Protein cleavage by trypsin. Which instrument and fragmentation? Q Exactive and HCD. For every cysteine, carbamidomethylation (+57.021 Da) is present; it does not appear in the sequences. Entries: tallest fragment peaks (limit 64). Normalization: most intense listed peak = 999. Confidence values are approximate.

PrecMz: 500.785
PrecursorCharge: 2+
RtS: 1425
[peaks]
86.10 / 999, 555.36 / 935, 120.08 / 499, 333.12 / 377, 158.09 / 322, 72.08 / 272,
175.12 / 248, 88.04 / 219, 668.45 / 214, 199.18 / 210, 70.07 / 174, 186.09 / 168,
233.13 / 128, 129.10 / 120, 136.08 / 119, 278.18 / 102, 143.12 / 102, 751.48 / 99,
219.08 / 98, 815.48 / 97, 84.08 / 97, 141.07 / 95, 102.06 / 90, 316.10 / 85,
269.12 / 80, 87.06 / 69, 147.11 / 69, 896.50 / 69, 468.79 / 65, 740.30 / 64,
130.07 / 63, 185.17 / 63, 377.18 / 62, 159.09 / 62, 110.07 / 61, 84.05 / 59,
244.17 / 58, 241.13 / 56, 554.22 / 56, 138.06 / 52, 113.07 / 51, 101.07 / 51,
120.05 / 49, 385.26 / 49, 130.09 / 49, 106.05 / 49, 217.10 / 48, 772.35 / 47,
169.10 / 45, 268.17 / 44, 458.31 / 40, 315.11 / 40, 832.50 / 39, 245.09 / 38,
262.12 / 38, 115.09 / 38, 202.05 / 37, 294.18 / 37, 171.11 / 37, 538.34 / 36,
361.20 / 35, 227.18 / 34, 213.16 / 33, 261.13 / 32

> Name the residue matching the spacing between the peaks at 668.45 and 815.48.
They sit 147.03 apart, and that matches methionine (M) with oxidation (residue mass 147.04).

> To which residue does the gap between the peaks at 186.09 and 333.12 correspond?
The spacing of 147.03 matches methionine (M) with oxidation, whose residue mass is 147.04.

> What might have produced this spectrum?
NAM[Oxidation]IPAVLR (99%)

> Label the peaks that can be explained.
- imm. P, 70.07
- imm. V, 72.08
- imm. L/I, 86.10
- a1, 87.06
- int(AV-CO), 143.12
- a2, 158.09
- int(PA), 169.10
- int(AV), 171.11
- y1, 175.12
- int(VL-CO), 185.17
- b2, 186.09
- int(VL), 213.16
- int(AM[Oxidation]), 219.08
- int(M[Oxidation]I-CO), 233.13
- int(M[Oxidation]I), 261.13
- int(PAV), 268.17
- b3-CH4SO, 269.12
- y5++, 278.18
- b3-H2O, 315.11
- b3-NH3, 316.10
- b3, 333.12
- y4, 458.31
- precursor-CH4SO++, 468.79
- y5-NH3, 538.34
- y5, 555.36
- y6, 668.45
- y7-CH4SO, 751.48
- y7, 815.48

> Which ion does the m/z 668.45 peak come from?
m/z 668.45 = y6; the last 6 residues (IPAVLR), charge 1+.